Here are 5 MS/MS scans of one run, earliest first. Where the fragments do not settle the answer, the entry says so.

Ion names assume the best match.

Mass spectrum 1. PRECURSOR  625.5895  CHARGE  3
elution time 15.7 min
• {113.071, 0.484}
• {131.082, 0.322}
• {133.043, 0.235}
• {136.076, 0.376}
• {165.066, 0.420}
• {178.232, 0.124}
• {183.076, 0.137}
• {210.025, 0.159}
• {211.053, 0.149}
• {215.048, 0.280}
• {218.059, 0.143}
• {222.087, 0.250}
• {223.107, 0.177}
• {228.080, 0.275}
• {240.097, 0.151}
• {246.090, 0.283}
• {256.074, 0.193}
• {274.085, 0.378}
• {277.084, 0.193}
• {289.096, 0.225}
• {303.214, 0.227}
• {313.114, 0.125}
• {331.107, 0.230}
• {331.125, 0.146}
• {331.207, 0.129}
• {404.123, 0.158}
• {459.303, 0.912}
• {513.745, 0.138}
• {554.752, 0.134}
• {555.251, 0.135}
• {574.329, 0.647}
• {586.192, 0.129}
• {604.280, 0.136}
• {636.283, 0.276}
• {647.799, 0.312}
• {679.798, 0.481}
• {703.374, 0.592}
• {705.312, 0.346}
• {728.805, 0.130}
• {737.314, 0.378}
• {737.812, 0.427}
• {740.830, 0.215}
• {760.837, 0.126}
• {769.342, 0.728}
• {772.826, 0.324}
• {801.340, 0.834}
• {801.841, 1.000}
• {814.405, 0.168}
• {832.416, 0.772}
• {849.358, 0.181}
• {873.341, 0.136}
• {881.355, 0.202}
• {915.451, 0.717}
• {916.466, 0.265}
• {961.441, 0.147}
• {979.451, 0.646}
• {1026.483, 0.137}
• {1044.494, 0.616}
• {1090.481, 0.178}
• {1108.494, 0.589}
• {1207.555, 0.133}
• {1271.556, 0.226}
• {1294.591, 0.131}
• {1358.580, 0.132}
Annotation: y2 at 303.214; y4 at 459.303; y5 at 574.329; y6 at 703.374; y7 at 832.416; y8 at 979.451; y9 at 1108.494; y9^2 at 554.752; y10 at 1271.556; y10^2 at 636.283; y11 at 1358.580; y11^2 at 679.798; y12^2 at 737.314; y13^2 at 772.826; y14^2 at 801.340; y15^2 at 881.355; b2 at 274.085; b3 at 331.107; y7-H2O at 814.405; y8-CH4SO at 915.451; y8-H2O at 961.441; y9-CH4SO at 1044.494; y9-H2O at 1090.481; y10-CH4SO at 1207.555; y10-CH4SO^2 at 604.280; y11-CH4SO at 1294.591; y11-CH4SO^2 at 647.799; y12-CH4SO^2 at 705.312; y13-CH4SO^2 at 740.830; y14-CH4SO^2 at 769.342; y15-CH4SO^2 at 849.358; b2-H2O at 256.074; b6-H2O at 586.192; a2 at 246.090; int(C(+57.02)G) at 218.059; int(EM(+15.99)) at 277.084; int(C(+57.02)GA) at 289.096; int(GADS) at 331.125; int(C(+57.02)GAD) at 404.123; immonium C(cam) at 133.043; immonium Y at 136.076; y9^2 13C at 555.251; y12^2 13C at 737.812; y14^2 13C at 801.841
Top hit: (+42.01)-AC(+57.02)GADSYEM(+15.99)EEDGVRK
Probability correct: 80%
Close rivals: none found

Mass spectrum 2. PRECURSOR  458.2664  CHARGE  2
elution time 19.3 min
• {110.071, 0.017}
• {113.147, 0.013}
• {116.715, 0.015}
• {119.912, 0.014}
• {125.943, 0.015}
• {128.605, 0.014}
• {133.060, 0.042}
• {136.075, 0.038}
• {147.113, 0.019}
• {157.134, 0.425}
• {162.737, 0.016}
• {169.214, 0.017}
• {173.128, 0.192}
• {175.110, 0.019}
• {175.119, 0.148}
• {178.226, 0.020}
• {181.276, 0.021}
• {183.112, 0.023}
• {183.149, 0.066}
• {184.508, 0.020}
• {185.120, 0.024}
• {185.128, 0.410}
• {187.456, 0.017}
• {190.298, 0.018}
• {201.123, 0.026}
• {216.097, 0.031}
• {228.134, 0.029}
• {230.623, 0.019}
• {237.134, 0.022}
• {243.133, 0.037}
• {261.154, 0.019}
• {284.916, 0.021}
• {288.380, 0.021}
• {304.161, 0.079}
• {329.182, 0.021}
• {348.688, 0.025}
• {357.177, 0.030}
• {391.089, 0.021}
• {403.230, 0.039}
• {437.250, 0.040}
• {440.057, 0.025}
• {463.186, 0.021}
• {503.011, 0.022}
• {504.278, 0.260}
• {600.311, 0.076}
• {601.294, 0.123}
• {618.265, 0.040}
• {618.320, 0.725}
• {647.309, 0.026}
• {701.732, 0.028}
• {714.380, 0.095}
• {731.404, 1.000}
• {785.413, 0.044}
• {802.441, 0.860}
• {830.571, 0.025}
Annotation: y1 at 175.119; y2 at 304.161; y3 at 403.230; y4 at 504.278; y5 at 618.320; y6 at 731.404; y7 at 802.441; b2 at 185.128; y5-H2O at 600.311; y5-NH3 at 601.294; y6-NH3 at 714.380; y7-NH3 at 785.413; a2 at 157.134; int(TV-CO) at 173.128; int(TV-H2O) at 183.112; int(TV) at 201.123; int(NT) at 216.097; int(LN) at 228.134; int(LNT) at 329.182
Top hit: IALNTVER
Probability correct: 99%
Close rivals: none found

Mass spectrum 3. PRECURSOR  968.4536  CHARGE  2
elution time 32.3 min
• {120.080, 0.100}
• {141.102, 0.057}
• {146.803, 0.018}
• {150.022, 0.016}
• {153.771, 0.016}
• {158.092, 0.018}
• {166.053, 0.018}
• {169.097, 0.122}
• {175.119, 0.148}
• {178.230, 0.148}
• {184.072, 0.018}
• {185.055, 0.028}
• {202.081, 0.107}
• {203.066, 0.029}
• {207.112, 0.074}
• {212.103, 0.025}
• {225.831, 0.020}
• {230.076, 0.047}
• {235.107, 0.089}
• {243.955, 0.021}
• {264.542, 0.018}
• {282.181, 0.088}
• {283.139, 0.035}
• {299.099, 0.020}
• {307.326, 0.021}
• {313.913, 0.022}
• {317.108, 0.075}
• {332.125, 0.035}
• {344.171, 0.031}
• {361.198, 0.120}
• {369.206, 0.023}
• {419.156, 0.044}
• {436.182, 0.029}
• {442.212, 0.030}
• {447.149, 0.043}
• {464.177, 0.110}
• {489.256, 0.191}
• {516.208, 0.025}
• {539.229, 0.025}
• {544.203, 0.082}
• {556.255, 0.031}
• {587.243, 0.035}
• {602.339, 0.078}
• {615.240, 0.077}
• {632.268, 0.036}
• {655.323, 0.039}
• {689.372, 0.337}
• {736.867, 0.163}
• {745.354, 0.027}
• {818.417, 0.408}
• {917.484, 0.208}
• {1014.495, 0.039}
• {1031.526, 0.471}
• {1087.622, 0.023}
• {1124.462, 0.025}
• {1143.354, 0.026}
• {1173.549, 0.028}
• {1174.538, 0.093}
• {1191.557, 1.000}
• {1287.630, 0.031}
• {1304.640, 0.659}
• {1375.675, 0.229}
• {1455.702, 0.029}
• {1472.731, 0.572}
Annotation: y1 at 175.119; y2 at 361.198; y3 at 489.256; y4 at 602.339; y5 at 689.372; y6 at 818.417; y7 at 917.484; y8 at 1031.526; y9 at 1191.557; y10 at 1304.640; y11 at 1375.675; y12 at 1472.731; y12^2 at 736.867; b2 at 235.107; b4 at 464.177; b6 at 632.268; b7 at 745.354; y1-NH3 at 158.092; y2-NH3 at 344.171; y8-NH3 at 1014.495; y9-H2O at 1173.549; y9-NH3 at 1174.538; y12-NH3 at 1455.702; b3-H2O at 332.125; b4-NH3 at 447.149; b5-NH3 at 544.203; b6-NH3 at 615.240; a2 at 207.112; a4 at 436.182; int(PA-CO) at 141.102; int(PA) at 169.097; int(SN(+0.98)-H2O) at 185.055; int(N(+0.98)N-CO) at 202.081; int(SN(+0.98)) at 203.066; int(NP) at 212.103; int(N(+0.98)N) at 230.076; int(PAL) at 282.181; int(NPA) at 283.139; int(SN(+0.98)N-H2O) at 299.099; int(SN(+0.98)N) at 317.108; int(PALC(+57.02)) at 442.212; int(PALC(+57.02)N) at 556.255; int(PALC(+57.02)NV) at 655.323; immonium F at 120.080
Top hit: FSN(+0.98)NPALC(+57.02)NVESIQWR
Probability correct: 90%
Close rivals: FSNN(+0.98)PALC(+57.02)NVESIQWR - 10%
The fragments leave the site open.

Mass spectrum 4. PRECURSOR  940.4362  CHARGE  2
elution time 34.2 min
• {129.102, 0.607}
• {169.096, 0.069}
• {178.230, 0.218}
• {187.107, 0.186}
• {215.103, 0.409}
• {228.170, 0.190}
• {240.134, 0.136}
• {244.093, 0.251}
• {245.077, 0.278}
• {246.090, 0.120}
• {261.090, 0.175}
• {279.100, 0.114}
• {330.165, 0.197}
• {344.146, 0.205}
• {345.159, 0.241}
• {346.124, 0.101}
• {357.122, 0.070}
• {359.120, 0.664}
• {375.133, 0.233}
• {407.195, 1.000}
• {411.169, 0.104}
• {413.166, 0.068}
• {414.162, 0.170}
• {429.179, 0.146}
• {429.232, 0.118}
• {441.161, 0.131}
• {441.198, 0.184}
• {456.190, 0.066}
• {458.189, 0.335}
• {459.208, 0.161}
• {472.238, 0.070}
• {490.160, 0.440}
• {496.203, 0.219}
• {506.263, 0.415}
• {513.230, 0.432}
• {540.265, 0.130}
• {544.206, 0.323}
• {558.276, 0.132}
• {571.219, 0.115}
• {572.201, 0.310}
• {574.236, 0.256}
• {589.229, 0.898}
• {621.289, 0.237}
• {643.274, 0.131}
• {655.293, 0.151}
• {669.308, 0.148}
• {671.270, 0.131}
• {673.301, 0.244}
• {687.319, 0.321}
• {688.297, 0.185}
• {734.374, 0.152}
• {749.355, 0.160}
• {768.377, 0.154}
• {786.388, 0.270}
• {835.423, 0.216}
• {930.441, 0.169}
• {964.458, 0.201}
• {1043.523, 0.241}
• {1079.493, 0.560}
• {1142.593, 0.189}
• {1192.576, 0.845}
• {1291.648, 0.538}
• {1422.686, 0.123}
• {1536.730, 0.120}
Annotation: y2 at 279.100; y3 at 407.195; y4 at 506.263; y5 at 621.289; y6 at 734.374; y7 at 835.423; y8 at 964.458; y9 at 1079.493; y10 at 1192.576; y11 at 1291.648; y12 at 1422.686; y13 at 1536.730; b2 at 215.103; b3 at 344.146; b4 at 458.189; b5 at 589.229; b6 at 688.297; y2-H2O at 261.090; b4-NH3 at 441.161; b5-H2O at 571.219; b5-NH3 at 572.201; b6-NH3 at 671.270; a2 at 187.107; int(VK) at 228.170; int(EN) at 244.093; int(DE) at 245.077; int(NM) at 246.090; int(TLD) at 330.165; int(NMV) at 345.159; int(DET) at 346.124; int(ENM-H2O) at 357.122; int(DEN) at 359.120; int(ENM) at 375.133; int(TLDV) at 429.232; int(IDET) at 459.208; int(DVKE) at 472.238; int(DENM) at 490.160
Top hit: VDENMVIDETLDVKEM
Probability correct: 99%
Close rivals: none found

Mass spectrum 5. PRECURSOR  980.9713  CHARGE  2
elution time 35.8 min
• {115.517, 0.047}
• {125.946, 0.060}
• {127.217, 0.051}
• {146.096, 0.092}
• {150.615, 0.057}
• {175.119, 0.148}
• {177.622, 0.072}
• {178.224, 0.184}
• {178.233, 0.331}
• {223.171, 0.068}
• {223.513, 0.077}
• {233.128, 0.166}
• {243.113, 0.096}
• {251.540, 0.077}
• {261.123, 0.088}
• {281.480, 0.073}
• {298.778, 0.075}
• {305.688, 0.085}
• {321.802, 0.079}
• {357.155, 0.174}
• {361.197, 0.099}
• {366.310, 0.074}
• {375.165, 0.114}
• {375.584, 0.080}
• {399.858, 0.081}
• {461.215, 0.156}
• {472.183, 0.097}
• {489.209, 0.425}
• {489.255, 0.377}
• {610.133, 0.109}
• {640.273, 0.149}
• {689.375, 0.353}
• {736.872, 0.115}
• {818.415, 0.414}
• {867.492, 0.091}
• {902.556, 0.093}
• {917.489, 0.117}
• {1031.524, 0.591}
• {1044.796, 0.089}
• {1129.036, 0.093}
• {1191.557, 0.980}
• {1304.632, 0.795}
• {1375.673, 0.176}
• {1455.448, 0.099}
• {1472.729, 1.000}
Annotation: y1 at 175.119; y2 at 361.197; y3 at 489.255; y5 at 689.375; y6 at 818.415; y7 at 917.489; y8 at 1031.524; y9 at 1191.557; y10 at 1304.632; y11 at 1375.673; y12 at 1472.729; y12^2 at 736.872; b2 at 261.123; b3 at 375.165; b4 at 489.209; b2-H2O at 243.113; b3-H2O at 357.155; b4-NH3 at 472.183; b6-NH3 at 640.273; a1 at 146.096; a2 at 233.128; a4 at 461.215
Top hit: (+26.02)-FSNNPALC(+57.02)NVESIQWR
Probability correct: 60%
Close rivals: none found

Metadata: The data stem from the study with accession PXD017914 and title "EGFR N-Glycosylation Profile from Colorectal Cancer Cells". Biological source: Homo sapiens. EGFR immunoprecipitation, SDS-PAGE, excision of ~170 kDa band, reduction/alkylation, in-gel trypsin digestion; C18 nano-LC on Orbitrap Fusion Lumos, DDA top-10 HCD with HexNAc oxonium ion (m/z 204.087) product-ion-triggered HCD/CID scans. The sample: material: EGFR immunoprecipitate from colorectal cancer cells (in-gel digest); extract: EGFR immunoprecipitation, ~170 kDa gel band. Proteolysis was carried out with trypsin. The peptide ions were fragmented by HCD.